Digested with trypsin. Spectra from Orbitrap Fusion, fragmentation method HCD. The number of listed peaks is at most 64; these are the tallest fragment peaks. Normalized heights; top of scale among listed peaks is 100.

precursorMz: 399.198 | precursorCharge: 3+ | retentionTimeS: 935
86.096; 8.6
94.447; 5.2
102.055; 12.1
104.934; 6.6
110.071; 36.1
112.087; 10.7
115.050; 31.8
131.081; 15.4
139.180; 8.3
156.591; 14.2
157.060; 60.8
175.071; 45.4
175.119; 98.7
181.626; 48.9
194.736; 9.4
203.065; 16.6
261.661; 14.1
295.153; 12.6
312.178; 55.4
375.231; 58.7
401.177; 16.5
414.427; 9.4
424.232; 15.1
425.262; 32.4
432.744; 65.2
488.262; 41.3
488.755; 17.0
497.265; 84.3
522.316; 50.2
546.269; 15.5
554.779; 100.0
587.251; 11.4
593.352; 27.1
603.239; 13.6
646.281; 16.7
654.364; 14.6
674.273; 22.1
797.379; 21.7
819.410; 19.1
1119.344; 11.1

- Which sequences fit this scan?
  * SDEDRAPIHR (confidence 0.99)

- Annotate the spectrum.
  86.096 imm L/I; 102.055 imm E; 110.071 imm H; 112.087 imm R-NH3; 156.591 y2(2+); 175.071 a2; 175.119 y1; 203.065 b2; 261.661 y4(2+); 295.153 y2-NH3; 312.178 y2; 375.231 y6(2+); 401.177 int EDR; 424.232 y7-NH3(2+); 425.262 y3; 432.744 y7(2+); 488.262 y8-H2O(2+); 488.755 y8-NH3(2+); 497.265 y8(2+); 522.316 y4; 546.269 y9-NH3(2+); 554.779 y9(2+); 593.352 y5; 603.239 b5; 646.281 a6; 674.273 b6